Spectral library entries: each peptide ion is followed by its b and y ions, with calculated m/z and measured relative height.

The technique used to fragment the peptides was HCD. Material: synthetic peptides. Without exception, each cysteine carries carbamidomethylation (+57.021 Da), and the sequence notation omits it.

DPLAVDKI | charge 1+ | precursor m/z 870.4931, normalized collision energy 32
397.21 / 100% b4
326.17 / 65% b3
496.28 / 37% b5
755.47 / 34% y7
260.20 / 19% y2
375.22 / 18% y3
545.33 / 16% y5
474.29 / 15% y4
213.09 / 14% b2
611.30 / 11% b6
658.41 / 3% y6
739.40 / 3% b7

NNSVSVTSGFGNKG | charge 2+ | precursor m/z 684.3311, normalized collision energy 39
229.09 / 100% b2
953.47 / 34% y10
375.20 / 32% y4
316.13 / 28% b3
767.37 / 28% y8
666.32 / 26% y7
579.29 / 25% y6
204.13 / 19% y2
522.27 / 16% y5
318.18 / 12% y3
1139.57 / 10% y12
866.44 / 9% y9

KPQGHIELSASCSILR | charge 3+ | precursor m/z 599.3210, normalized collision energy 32
395.71 / 100% b7^2
893.45 / 100% y8
735.38 / 84% y6
548.29 / 73% b5
806.42 / 70% y7
1006.53 / 55% y9
648.35 / 36% y5
452.26 / 32% b8^2
1135.58 / 32% y10
790.42 / 31% b7
488.32 / 24% y4
495.77 / 24% b9^2
834.43 / 22% y15^2
175.12 / 21% y1
274.65 / 17% b5^2
331.19 / 16% b6^2
531.29 / 16% b10^2
661.38 / 13% b6
903.50 / 8% b8
288.20 / 7% y2
401.29 / 7% y3
1148.61 / 7% b11
368.19 / 5% y6^2
574.81 / 5% b11^2
693.36 / 5% y12^2